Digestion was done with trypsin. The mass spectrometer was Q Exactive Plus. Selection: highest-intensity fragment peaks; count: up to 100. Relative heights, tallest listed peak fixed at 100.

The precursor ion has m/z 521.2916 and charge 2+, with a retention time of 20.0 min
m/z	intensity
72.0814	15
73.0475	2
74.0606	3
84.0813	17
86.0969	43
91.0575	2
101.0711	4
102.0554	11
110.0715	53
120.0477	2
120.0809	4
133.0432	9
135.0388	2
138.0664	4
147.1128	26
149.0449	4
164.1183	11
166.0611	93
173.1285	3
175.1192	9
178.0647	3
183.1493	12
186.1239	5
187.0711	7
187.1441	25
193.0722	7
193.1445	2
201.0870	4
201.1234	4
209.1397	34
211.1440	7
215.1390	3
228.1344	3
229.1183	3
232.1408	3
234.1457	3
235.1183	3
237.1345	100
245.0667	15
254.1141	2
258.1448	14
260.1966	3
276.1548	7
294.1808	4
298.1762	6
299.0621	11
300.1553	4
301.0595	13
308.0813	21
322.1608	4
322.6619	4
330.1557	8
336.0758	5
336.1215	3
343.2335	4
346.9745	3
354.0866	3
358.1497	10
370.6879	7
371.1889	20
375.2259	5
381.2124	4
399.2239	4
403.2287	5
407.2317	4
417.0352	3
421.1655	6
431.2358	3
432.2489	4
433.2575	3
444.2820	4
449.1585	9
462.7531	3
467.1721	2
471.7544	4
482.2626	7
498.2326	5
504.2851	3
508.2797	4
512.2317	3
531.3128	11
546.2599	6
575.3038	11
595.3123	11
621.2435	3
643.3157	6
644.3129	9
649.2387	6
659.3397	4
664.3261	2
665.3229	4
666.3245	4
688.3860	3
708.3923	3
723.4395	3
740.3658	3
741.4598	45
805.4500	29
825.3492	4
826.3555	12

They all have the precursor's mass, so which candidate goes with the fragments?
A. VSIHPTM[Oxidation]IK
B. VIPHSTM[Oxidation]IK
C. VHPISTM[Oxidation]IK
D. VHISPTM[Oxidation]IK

VHPISTM[Oxidation]IK, candidate C. Number of matched b and y ions: 5 for A, 6 for B, 10 for C and 8 for D.

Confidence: near certain
Ions assigned: 72.0814 = V immonium, 74.0606 = T immonium, 84.0813 = K-NH3 immonium, 86.0969 = L/I immonium, 110.0715 = H immonium, 147.1128 = y1, 209.1397 = a2, 237.1345 = b2, 260.1966 = y2, 298.1762 = int PIS, 336.1215 = int STM[Oxidation], 343.2335 = y3-CH4SO, 399.2239 = int PIST, 403.2287 = y7^2, 407.2317 = y3, 444.2820 = y4-CH4SO, 462.7531 = y8-H2O^2, 471.7544 = y8^2, 508.2797 = y4, 531.3128 = y5-CH4SO, 546.2599 = int PISTM[Oxidation], 595.3123 = y5, 659.3397 = int PISTM[Oxidation]I, 708.3923 = y6, 805.4500 = y7